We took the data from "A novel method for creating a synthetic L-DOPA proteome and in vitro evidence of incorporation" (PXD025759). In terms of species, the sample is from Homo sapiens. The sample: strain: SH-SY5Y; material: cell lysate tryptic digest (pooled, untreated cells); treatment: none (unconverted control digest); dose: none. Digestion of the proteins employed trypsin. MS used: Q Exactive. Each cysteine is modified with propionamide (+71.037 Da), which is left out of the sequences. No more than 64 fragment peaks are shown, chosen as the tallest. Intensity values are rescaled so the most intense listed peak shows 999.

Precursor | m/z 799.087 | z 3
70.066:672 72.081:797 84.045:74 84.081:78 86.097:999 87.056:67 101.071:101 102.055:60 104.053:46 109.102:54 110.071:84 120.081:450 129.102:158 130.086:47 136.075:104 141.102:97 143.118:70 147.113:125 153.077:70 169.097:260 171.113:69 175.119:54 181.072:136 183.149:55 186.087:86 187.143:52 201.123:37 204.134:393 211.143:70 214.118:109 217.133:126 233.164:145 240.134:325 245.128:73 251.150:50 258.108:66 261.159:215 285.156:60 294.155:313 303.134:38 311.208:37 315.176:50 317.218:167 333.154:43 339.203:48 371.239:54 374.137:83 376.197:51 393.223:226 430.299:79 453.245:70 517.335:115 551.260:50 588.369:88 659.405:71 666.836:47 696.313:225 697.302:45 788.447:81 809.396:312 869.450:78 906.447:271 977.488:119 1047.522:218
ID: [+43.0058]-HLVMGDIPAAVNAFQEAASLLGK
Reliability: strong, 90%
Modified residues: carbamylation on the N-terminus | Elemental formula: C106H171N29O32S | Calculated mass: 2394.2366 Da | Protein match: Nuclear autoantigenic sperm protein (NASP, P49321) | Protein positions: 53-75 | Protein's organism: Homo sapiens | Precursor neutral mass: 2394.239 Da
Peak labels:
70.066 672 immonium P
72.081 797 immonium V
84.045 74 immonium E-H2O
84.081 78 immonium K-NH3
86.097 999 immonium L/I
87.056 67 immonium N
101.071 101 immonium Q
102.055 60 immonium E
104.053 46 immonium M
109.102 54 none
110.071 84 immonium H
120.081 450 immonium F
129.102 158 y1-H2O
130.086 47 y1-NH3
136.075 104 none
141.102 97 int(PA-CO)
143.118 70 int(AV-CO)
147.113 125 y1
153.077 70 a1
169.097 260 int(PA)
171.113 69 int(AV)
175.119 54 none
181.072 136 b1
183.149 55 int(IP-CO)
186.087 86 int(NA)
187.143 52 none
201.123 37 int(SL)
204.134 393 y2
211.143 70 int(IP)
214.118 109 int(VN)
217.133 126 none
233.164 145 none
240.134 325 int(PAA)
245.128 73 none
251.150 50 none
258.108 66 int(QE)
261.159 215 none
285.156 60 int(AVN)
294.155 313 b2
303.134 38 none
311.208 37 none
315.176 50 none
317.218 167 y3
333.154 43 int(NAF)
339.203 48 int(PAAV)
371.239 54 none
374.137 83 none
376.197 51 none
393.223 226 b3
430.299 79 y4
453.245 70 int(PAAVN)
517.335 115 y5
551.260 50 none
588.369 88 y6
659.405 71 y7
666.836 47 b13++
696.313 225 b6
697.302 45 none
788.447 81 y8
809.396 312 b7
869.450 78 none
906.447 271 b8
977.488 119 b9
1047.522 218 none